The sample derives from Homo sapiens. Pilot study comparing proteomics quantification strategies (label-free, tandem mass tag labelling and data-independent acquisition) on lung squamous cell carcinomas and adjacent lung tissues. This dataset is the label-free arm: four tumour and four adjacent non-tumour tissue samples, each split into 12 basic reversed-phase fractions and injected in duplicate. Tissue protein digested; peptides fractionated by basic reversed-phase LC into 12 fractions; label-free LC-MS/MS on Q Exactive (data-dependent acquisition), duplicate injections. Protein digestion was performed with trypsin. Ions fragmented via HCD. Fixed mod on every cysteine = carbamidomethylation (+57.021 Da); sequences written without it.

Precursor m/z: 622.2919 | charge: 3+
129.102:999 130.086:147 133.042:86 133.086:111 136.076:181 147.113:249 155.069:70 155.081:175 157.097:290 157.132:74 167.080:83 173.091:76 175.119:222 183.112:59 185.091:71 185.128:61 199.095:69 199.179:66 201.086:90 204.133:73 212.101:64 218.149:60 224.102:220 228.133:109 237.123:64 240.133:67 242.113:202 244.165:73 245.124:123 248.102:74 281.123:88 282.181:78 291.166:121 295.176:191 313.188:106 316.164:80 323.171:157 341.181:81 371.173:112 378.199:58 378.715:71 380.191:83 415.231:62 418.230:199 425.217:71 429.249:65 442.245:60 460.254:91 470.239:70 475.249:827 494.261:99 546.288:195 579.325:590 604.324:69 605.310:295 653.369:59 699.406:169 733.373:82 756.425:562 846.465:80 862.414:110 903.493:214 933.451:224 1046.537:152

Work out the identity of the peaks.
129.102 = a1, 130.086 = y1-17, 133.042 = Imm-C(cam), 147.113 = y1, 157.097 = b1, 218.149 = y2, 228.133 = b2, 313.188 = QLA internal, 604.324 = y5, 733.373 = y6, 862.414 = y7, 933.451 = y8, 1046.537 = y9

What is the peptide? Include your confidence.
[+43.0058]-IAECSSQLAEEEEKAK
Confidence in the match: 99%
Could also be: none

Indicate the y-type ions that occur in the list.
y1, y2, y5, y6, y7, y8 and y9.

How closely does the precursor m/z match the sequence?
The calculated m/z equals 622.2913; accordingly, the error equals +1.0 ppm.

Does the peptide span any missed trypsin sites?
Cleavage was missed after K14, for a total of 1.

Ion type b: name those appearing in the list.
b1 and b2.